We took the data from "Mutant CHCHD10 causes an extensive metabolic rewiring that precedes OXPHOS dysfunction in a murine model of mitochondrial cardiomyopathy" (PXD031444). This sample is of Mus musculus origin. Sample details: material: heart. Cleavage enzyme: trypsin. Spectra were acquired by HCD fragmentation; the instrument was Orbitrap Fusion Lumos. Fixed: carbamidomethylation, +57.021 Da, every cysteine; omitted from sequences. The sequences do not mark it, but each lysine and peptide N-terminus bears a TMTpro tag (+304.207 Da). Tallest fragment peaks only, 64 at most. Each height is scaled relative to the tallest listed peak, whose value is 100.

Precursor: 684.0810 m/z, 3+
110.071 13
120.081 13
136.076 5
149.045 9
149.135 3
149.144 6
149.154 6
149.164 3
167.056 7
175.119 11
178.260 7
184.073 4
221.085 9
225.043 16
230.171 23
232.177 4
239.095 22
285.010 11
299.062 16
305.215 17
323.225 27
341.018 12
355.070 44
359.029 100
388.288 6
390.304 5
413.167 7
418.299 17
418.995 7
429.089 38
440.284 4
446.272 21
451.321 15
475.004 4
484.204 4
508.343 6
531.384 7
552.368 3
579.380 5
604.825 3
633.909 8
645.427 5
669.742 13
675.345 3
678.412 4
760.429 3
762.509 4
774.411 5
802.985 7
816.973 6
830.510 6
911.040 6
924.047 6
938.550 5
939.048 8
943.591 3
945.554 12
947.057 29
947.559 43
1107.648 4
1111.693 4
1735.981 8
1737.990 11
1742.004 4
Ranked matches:
1. LINNAIKNDLASR	0.90
Modified residues: only the fixed ones
Elemental formula: C77[13C]14H158N22[15N]4O26
Calculated mass: 2049.2192 Da
Mass error: +1.0 ppm
Explained intensity: 16%
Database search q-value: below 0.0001
Observed mass: 2049.221 Da
Matched peaks: {"y1": 175.119, "cleaved tag": 305.215, "a1": 390.304, "b1": 418.299, "y4": 446.272, "b2": 531.384, "b3": 645.427, "y6": 675.345, "parent-NH3+++": 678.412, "y11++": 760.429, "b9++": 802.985, "y12++": 816.973, "b5": 830.510, "b6": 943.591, "y7": 1107.648}